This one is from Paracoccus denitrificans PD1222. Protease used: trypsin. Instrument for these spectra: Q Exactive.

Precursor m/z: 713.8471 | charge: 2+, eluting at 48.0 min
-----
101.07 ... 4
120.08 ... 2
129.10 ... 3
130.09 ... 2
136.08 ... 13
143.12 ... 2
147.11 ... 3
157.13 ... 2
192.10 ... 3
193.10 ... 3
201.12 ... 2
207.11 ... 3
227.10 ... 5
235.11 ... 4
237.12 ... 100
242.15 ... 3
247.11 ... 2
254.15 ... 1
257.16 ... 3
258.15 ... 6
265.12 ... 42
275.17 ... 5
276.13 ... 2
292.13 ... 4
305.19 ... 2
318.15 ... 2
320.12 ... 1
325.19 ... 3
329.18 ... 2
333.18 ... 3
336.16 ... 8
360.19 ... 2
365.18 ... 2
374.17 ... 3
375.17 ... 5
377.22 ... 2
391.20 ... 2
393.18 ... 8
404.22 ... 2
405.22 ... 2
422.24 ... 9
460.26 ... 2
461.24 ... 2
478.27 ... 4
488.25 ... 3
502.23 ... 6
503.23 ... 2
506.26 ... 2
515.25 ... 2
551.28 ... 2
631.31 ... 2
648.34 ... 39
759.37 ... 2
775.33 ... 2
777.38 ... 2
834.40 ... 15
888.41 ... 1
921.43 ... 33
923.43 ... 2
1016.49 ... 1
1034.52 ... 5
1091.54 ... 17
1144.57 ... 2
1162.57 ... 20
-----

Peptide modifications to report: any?
None.

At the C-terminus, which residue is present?
Lysine (K)

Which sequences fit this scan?
1. TYAGLSGEPEFQK (99%)

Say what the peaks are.
mz,ion
147.11,y1+
275.17,y2+
422.24,y3+
551.28,y4+
648.34,y5+
777.38,y6+
834.40,y7+
921.43,y8+
1034.52,y9+
1091.54,y10+
1162.57,y11+
265.12,b2+
336.16,b3+
393.18,b4+
506.26,b5+
129.10,y1-H2O+
130.09,y1-NH3+
257.16,y2-H2O+
258.15,y2-NH3+
405.22,y3-NH3+
631.31,y5-NH3+
759.37,y6-H2O+
1144.57,y11-H2O+
247.11,b2-H2O+
318.15,b3-H2O+
375.17,b4-H2O+
488.25,b5-H2O+
237.12,a2+
365.18,a4+
478.27,a5+
201.12,LS internal
207.11,YA-CO internal
227.10,EP internal
235.11,YA internal
242.15,AGL internal
276.13,FQ internal
292.13,YAG internal
329.18,AGLS internal
374.17,PEF internal
502.23,PEFQ internal
101.07,Imm-Q
120.08,Imm-F
136.08,Imm-Y

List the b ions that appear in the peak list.
b2, b3, b4 and b5.

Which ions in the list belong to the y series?
y1, y2, y3, y4, y5, y6, y7, y8, y9, y10 and y11.

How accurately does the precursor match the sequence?
Calculated m/z: 713.8461; error: +1.4 ppm.